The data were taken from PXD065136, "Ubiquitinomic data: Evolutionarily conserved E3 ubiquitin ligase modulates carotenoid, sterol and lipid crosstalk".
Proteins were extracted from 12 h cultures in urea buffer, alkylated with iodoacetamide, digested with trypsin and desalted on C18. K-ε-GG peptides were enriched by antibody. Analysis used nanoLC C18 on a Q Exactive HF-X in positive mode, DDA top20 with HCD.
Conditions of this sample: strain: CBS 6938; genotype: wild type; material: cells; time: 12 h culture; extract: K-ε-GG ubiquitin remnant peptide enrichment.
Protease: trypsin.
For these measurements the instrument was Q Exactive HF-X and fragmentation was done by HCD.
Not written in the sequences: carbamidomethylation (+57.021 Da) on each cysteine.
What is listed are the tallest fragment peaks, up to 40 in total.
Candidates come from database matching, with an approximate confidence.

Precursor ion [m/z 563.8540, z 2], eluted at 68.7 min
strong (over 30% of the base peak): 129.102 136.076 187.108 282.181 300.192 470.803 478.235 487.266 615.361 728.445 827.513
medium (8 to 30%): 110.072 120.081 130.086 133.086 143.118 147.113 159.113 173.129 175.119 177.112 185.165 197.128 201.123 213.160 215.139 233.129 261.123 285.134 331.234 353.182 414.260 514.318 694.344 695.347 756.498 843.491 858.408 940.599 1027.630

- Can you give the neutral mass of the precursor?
  The m/z less the proton mass (1.00728), all multiplied by 2, is 1125.693 Da.

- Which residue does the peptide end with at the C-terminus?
  Lysine [K].

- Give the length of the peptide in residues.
  Number of residues: 10.

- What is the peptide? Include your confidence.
  #1 VSIVIKPGWK	99%

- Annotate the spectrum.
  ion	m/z
y4	487.27
y7	827.51
y6	728.45
b3-H2O	282.18
b2	187.11
y5	615.36
y8 2+	470.80
b3	300.19
y1-H2O	129.10
y9 2+	514.32
y1	147.11
y7 2+	414.26
int(IV-CO)	185.17
int(SI-CO)	173.13
a2	159.11
int(SI)	201.12
y8	940.60
y9	1027.63
int(IV)	213.16
y1-NH3	130.09

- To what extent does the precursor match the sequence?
  Calculation gives m/z 563.8528, hence an error of +2.2 ppm.

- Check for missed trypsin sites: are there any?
  There are none.

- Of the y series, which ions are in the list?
  y1, y4, y5, y6, y7, y8 and y9.